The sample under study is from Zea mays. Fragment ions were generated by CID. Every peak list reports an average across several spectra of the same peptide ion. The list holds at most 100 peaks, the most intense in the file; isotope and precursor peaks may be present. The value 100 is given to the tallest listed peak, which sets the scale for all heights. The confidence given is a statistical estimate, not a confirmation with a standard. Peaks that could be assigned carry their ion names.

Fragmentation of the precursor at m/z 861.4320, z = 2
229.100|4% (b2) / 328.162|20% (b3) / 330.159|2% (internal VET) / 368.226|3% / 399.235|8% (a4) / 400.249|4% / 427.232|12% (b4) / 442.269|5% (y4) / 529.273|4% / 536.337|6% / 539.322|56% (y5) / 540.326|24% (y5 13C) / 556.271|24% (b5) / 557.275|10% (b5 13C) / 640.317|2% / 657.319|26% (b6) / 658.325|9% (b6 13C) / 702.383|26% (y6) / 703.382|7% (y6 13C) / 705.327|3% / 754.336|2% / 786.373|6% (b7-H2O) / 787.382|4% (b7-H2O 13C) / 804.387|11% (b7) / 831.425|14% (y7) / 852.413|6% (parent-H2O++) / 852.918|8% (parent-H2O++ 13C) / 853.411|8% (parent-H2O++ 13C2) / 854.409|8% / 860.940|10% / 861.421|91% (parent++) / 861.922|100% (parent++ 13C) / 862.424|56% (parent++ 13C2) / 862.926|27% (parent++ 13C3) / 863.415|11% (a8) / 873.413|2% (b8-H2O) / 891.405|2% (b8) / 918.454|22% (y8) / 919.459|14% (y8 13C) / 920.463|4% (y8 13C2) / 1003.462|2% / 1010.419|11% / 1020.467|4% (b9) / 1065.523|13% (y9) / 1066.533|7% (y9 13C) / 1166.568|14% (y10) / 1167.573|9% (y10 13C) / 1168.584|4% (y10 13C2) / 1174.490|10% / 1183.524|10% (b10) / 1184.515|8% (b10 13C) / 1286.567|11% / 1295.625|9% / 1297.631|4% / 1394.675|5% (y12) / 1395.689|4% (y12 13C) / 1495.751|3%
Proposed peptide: PMVVETFSQ[Deamidated]YPPLGR, very strong
Mods: deamidation on Q9 | Share of listed intensity explained: 88% | Protein match: Elongation factor 1-alpha (EF1A, Q41803) | Species: Zea mays | Order not shown by the fragments: P1-M2, P12-R15